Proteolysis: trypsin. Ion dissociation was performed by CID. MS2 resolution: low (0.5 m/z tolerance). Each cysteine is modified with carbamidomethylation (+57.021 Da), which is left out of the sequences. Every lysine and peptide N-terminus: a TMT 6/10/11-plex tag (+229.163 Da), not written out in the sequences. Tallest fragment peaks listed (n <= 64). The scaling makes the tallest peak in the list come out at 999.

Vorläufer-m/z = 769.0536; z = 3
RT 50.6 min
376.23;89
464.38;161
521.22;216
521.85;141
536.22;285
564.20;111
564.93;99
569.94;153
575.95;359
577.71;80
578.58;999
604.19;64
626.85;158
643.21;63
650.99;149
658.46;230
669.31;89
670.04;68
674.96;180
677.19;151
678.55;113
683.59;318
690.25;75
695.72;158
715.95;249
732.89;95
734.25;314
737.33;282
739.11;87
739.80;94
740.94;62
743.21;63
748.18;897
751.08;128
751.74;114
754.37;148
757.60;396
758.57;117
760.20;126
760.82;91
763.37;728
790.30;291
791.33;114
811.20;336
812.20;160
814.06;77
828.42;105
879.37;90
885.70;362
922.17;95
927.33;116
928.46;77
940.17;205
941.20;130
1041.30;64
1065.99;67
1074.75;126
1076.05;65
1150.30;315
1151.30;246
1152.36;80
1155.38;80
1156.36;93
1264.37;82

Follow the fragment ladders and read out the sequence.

The precursor ion (m/z 769.0536, charge 3+) has a neutral mass of 2304.139 Da.

y series, reading in from the C-terminus, initial value water plus a proton (19.018):
y1 376.23: +357.21 = K(+229.16)
y2 536.22: +159.99 = C(+57.02)
y3 650.99: +114.77 = D
y4 811.20: +160.21 = C(+57.02)
y5 940.17: +128.97 = E
y7 1150.30: +210.13 = a gap that fits L/I + P (order open)
y8 1264.37: +114.07 = N
Final y -> MH+: 1040.78 = an open gap

b ions: N-terminus first, starting mass one proton (1.007):
b ion 677.19: +676.18 = an open gap
b ion 790.30: +113.11 = L/I
b ion 927.33: +137.03 = H
b ion 1041.30: +113.97 = N
b ion 1155.38: +114.08 = N

Reading, N- to C-terminus: <gap 676.18>LHNN<gap 210.13>ECDCK (unresolved stretches are given as masses). Mass does not tell L from I, so L stands for either.

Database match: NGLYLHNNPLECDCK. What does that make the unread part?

676.18: [TMT6plex]-NGLY, 676.375 by calculation
210.13: PL, 210.137 by calculation
Whole peptide: calculated 2304.140 Da, measured 2304.139.

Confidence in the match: very strong
Annotated peaks: 376.23 y1 | 536.22 y2 | 650.99 y3 | 811.20 y4 | 940.17 y5 | 1150.30 y7 | 575.95 y7++ | 1264.37 y8 | 690.25 y9++ | 677.19 b4 | 790.30 b5 | 927.33 b6 | 464.38 b6++ | 1041.30 b7 | 521.22 b7++ | 1155.38 b8 | 578.58 b8++ | 626.85 b9++ | 683.59 b10++ | 748.18 b11++ | 885.70 b13++ | 922.17 y5-H2O | 791.33 b5 M+1 | 812.20 y4 M+1 | 928.46 b6 M+1 | 941.20 y5 M+1 | 1151.30 y7 M+1